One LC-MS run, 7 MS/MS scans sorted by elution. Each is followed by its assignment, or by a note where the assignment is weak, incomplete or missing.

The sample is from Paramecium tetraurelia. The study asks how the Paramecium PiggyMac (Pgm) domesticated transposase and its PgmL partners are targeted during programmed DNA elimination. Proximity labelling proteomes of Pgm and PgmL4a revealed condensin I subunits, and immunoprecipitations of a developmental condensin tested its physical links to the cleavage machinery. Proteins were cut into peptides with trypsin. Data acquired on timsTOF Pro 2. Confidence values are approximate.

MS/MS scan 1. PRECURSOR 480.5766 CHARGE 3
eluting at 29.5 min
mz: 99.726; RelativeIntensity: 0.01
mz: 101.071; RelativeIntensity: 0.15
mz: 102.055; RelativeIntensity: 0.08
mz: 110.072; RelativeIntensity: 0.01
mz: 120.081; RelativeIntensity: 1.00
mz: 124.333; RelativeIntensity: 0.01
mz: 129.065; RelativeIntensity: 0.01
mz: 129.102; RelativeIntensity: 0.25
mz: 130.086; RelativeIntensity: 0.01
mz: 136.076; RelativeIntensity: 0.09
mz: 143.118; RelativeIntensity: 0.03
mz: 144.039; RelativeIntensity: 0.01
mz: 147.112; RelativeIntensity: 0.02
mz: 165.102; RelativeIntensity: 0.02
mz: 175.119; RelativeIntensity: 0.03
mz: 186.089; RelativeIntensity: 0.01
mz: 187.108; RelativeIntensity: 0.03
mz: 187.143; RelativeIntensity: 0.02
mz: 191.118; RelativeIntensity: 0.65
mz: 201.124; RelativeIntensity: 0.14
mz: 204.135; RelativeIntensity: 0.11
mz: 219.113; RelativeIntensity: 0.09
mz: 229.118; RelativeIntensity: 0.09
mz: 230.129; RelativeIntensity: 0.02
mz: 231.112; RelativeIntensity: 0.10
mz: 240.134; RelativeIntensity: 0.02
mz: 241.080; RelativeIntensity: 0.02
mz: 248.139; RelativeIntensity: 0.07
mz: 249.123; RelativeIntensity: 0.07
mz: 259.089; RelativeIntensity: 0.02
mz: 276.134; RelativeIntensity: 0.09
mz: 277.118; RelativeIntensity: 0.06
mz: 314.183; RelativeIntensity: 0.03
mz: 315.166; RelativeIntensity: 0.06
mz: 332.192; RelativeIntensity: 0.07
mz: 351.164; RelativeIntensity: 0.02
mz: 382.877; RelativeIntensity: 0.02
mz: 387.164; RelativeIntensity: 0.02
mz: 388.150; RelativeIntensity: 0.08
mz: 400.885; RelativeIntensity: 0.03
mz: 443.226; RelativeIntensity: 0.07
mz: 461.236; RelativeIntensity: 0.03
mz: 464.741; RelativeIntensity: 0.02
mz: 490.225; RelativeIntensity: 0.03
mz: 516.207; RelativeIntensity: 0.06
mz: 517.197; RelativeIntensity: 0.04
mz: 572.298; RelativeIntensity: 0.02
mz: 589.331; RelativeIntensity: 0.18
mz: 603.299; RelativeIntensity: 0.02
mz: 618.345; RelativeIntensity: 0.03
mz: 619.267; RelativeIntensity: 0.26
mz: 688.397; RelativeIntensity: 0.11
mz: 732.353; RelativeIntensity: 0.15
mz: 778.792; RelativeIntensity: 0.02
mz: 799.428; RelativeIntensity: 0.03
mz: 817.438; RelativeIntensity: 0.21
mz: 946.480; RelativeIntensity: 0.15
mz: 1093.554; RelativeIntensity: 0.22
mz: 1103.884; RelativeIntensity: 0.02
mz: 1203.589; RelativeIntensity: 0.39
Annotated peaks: no ion series assigned
First choice: not identified

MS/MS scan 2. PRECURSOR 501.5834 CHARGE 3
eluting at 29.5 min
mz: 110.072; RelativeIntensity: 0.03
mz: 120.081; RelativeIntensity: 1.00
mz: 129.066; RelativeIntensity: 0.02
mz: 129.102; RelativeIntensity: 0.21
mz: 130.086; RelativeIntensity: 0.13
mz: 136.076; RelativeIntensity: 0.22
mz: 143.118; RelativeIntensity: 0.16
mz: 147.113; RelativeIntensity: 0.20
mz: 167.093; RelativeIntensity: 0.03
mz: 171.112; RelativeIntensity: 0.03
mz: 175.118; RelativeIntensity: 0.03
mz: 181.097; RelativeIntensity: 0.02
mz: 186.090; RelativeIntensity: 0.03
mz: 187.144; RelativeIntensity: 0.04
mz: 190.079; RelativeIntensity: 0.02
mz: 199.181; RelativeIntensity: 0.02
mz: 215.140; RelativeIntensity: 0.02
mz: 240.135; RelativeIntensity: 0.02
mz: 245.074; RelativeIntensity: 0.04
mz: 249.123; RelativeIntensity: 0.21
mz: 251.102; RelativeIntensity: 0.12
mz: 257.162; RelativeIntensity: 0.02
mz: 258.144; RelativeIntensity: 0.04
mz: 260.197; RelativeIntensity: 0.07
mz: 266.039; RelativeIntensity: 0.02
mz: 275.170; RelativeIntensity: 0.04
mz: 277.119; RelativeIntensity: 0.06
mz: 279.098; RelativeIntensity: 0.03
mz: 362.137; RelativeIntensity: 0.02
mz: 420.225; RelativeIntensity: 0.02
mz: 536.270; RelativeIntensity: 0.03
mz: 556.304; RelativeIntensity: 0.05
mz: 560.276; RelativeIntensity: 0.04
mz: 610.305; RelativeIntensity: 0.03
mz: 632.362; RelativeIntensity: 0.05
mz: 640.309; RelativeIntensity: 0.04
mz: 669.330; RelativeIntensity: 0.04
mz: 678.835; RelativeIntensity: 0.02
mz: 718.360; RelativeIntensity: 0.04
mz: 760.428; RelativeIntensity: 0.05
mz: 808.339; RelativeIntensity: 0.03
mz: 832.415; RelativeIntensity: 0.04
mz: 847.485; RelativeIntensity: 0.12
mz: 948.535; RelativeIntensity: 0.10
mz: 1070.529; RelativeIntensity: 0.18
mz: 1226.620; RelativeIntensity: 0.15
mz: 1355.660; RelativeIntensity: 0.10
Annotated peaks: y(1) +K at 147.113, y(2) +I at 260.197, y(5) +D[+57.0215]TV at 632.362, y(7) +SK at 847.485, y(8) +T at 948.535, y(9)++ +Y at 556.304, y(10) +D at 1226.620, y(11) +E at 1355.660, b(2) +FE at 277.119, y(1)-H2O at 129.102, y(1)-NH3 at 130.086, y(11)-H2O++ at 669.330, a(2) at 249.123, DY-CO internal at 251.102, DY internal at 279.098, immonium F at 120.081, immonium Y at 136.076
First choice: FEDYTSKD[+57.0215]TVIK, medium, 70% or none of these, very low, 30%

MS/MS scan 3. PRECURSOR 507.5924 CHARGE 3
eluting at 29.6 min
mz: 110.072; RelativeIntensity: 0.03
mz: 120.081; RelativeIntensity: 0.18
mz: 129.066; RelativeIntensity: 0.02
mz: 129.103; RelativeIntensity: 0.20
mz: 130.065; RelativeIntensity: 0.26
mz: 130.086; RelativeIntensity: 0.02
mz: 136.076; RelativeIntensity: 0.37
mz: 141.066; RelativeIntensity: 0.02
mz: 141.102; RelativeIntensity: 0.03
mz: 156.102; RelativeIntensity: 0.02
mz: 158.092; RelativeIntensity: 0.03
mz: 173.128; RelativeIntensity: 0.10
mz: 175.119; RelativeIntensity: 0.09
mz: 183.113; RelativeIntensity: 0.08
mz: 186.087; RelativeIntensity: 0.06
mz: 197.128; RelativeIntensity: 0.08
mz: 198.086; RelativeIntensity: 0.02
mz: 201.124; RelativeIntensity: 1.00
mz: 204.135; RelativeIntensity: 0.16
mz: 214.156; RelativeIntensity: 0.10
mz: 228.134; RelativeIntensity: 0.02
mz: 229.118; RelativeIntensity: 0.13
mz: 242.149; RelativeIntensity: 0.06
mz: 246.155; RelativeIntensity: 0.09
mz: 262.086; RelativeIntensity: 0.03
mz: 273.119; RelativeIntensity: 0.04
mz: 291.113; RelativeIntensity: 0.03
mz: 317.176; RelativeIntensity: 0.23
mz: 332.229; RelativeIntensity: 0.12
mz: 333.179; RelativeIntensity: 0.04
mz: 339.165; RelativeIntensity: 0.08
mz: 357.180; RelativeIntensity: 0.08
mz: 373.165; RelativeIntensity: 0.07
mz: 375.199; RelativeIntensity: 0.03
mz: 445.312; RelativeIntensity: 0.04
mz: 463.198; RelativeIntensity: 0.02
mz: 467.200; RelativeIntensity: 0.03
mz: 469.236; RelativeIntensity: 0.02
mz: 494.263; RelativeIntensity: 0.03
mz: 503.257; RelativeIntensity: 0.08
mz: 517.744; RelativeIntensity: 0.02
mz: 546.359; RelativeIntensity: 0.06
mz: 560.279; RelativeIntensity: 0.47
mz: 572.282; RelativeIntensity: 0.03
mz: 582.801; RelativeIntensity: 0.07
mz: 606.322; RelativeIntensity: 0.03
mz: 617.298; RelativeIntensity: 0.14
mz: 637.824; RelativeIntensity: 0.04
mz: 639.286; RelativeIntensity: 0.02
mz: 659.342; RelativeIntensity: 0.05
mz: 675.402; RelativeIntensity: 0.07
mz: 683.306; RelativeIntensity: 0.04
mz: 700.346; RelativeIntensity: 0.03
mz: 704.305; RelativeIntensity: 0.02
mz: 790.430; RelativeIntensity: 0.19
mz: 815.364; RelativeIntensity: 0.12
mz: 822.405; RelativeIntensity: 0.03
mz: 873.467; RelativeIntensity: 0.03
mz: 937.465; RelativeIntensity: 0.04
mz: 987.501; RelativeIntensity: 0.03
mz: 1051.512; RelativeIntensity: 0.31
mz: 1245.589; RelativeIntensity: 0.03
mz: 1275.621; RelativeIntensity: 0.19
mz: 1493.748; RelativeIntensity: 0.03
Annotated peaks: y(2) +K[+57.0215]K at 332.229, y(3) +L at 445.312, y(4) +T at 546.359, y(5) +E at 675.402, y(6) +D at 790.430, y(7) +M[+15.9949] at 937.465, y(7)++ at 469.236, y(8) +N at 1051.512, y(9)++ +I at 582.801, b(2) +DL at 229.118, b(3) +Q at 357.180, y(1)-H2O at 129.103, y(1)-NH3 at 130.086, y(7)-CH4SO at 873.467, y(8)-NH3++ at 517.744, y(10)-NH3 at 1275.621, y(10)-H2O++ at 637.824, b(3)-H2O at 339.165, a(2) at 201.124
First choice: DLQINM[+15.9949]DETLK[+57.0215]K, medium, 70% or none of these, very low, 30%

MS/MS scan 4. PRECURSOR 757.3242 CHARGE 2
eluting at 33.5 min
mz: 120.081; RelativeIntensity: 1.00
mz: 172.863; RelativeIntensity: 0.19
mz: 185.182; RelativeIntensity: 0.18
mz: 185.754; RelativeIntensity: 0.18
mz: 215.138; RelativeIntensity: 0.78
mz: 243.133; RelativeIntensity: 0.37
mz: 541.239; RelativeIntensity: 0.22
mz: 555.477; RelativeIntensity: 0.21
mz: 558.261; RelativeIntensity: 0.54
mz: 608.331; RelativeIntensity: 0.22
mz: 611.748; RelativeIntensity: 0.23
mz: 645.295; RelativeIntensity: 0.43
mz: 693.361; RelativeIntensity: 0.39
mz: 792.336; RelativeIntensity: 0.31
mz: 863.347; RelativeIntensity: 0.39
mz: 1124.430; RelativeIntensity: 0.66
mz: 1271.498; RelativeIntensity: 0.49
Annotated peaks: y(4) at 558.261, y(5) +S at 645.295, y(6) +M[+15.9949] at 792.336, y(9) +TC[+57.0215]A at 1124.430, y(10) +F at 1271.498, b(2) +EI at 243.133, y(4)-NH3 at 541.239, a(2) at 215.138, immonium F at 120.081
First choice: EIFTC[+57.0215]AM[+15.9949]SPD[+57.0215]NR, very low, 35% or none of these, medium, 65%

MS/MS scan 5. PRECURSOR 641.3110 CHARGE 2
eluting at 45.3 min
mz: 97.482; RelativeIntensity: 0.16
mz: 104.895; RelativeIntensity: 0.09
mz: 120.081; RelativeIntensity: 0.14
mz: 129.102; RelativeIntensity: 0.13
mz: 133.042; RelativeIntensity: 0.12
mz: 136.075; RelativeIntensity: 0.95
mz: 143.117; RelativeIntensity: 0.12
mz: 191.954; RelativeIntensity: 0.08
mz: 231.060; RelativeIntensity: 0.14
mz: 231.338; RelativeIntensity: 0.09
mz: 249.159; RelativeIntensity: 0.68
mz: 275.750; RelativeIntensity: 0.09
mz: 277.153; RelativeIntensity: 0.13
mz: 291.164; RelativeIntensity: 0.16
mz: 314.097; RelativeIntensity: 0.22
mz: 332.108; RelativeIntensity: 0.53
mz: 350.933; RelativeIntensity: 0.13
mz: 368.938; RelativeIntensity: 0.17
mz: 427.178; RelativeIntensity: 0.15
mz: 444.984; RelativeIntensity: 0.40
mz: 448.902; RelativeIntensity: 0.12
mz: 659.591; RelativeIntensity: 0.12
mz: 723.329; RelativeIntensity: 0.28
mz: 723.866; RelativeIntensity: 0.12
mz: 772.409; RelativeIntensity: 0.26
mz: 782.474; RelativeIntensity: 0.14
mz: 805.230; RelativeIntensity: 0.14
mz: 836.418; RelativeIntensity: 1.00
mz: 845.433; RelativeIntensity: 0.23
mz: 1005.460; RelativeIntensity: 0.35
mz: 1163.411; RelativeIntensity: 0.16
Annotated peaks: y(3) +GSK at 291.164, y(7) at 723.329, y(8) +I at 836.418, b(2) +DD at 231.060, b(3) +T at 332.108, y(1)-H2O at 129.102, b(3)-H2O at 314.097, b(4)-H2O at 427.178
First choice: DDTIIM[+15.9949]DGIGSK selected as M+1, medium, 80% or none of these, very low, 20%

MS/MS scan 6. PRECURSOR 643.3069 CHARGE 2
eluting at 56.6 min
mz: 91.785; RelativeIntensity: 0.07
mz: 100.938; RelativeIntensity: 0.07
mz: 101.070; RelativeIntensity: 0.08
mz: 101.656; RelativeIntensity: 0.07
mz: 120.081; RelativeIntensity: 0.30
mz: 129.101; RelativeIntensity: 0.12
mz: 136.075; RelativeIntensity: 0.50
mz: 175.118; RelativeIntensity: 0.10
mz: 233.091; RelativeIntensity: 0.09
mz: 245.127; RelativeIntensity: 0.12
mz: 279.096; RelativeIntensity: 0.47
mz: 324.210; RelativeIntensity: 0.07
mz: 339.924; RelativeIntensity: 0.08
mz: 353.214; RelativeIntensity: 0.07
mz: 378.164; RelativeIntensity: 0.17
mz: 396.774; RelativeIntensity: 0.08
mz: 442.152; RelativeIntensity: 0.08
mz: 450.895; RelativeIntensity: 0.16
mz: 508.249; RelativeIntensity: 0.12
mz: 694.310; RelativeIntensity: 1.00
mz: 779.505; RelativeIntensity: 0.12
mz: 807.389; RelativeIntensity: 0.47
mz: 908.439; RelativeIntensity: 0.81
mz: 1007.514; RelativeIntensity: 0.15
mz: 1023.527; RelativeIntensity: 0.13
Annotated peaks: y(1) +R at 175.118, y(3) +FE[+57.0215] at 508.249, y(5) +GE at 694.310, y(6) +L at 807.389, y(7) +T at 908.439, y(8) +V at 1007.514, b(2) +YD at 279.096, b(3) +V at 378.164, immonium F at 120.081, immonium Y at 136.075
First choice: YDVTLGEFE[+57.0215]R, medium, 70% or none of these, very low, 30%

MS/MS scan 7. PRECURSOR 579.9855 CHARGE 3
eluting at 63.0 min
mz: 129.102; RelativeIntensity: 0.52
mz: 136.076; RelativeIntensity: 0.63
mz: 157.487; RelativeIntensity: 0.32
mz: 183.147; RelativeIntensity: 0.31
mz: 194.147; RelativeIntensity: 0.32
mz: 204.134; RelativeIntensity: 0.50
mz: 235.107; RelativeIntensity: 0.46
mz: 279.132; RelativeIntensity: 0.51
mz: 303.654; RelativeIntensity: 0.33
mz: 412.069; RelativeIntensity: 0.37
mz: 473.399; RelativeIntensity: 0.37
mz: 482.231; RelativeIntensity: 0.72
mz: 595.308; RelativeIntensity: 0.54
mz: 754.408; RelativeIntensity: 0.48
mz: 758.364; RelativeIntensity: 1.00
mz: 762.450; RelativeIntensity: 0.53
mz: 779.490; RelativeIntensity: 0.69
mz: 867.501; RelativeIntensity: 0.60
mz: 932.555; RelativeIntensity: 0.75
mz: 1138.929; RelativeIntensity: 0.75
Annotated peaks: y(3) +YD[+57.0215]K at 482.231, y(4) +L at 595.308, y(5) +Y at 758.364, b(7) at 754.408, b(8) +I at 867.501, y(1)-H2O at 129.102, immonium Y at 136.076
First choice: SDVNKPIILYLYD[+57.0215]K, very low, 35% or none of these, medium, 65%